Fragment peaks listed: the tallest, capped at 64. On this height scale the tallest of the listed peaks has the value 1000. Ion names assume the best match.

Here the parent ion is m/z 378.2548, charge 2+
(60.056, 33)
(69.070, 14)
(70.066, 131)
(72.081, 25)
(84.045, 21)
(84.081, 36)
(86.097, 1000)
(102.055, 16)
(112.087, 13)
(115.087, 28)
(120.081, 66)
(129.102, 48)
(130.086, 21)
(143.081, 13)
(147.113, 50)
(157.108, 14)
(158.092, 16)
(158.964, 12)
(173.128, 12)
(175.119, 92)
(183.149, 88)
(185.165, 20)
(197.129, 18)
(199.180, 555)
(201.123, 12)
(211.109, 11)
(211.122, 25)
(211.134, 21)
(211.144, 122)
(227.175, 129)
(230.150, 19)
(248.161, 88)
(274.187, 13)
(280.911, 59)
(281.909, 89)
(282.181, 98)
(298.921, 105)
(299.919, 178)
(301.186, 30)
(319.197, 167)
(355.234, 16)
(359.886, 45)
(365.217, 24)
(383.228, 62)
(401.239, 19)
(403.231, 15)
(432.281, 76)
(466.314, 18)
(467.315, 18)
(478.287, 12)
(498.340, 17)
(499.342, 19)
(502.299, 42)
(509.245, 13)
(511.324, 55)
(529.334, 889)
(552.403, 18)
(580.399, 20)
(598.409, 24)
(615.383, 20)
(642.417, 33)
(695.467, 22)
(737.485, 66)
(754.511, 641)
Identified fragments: 147.113 y(1), 248.161 y(2), 319.197 y(3), 432.281 y(4), 529.334 y(5), 642.417 y(6), 227.175 b(2), 129.102 y(1)-H2O, 130.086 y(1)-NH3, 230.150 y(2)-H2O, 301.186 y(3)-H2O, 511.324 y(5)-H2O, 199.180 a(2), 183.149 int LP-CO, 211.144 int LP, 282.181 int PLA, 383.228 int PLAT, 70.066 immonium P, 84.081 immonium K-NH3, 86.097 immonium L/I
Candidates, best first:
1. ILPLATK: 0.99
Molecular formula: C36H66N8O9
Error: -0.3 ppm
Cleavages seen: 6 of 6
Source protein: ABC-1 domain-containing protein (NVIE_027970, A0A060HKN0)
Protein positions: 191-197

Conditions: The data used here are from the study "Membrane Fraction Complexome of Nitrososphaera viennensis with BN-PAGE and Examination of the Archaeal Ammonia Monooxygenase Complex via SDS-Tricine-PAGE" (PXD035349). In terms of species, the sample is from Nitrososphaera viennensis EN76. Membrane fractions were isolated by ultracentrifugation, solubilised with DDM and separated by 3-12% BN-PAGE or 15% SDS-Tricine-PAGE. Gel bands were reduced, alkylated and digested with trypsin, chymotrypsin or GluC, then desalted on C18 StageTips. Analysis by nanoLC-MS/MS on a Q Exactive HF-X with HCD. Conditions of this sample: strain: EN76; material: membrane fraction; medium: freshwater medium with ammonium chloride and pyruvate; setting: continuous bioreactor culture; extract: n-dodecyl-beta-D-maltoside solubilised membrane proteins, gel bands. enzyme=trypsin. These are deconvoluted peaks, so an ion of higher charge, the precursor included, can appear at its 1+ m/z.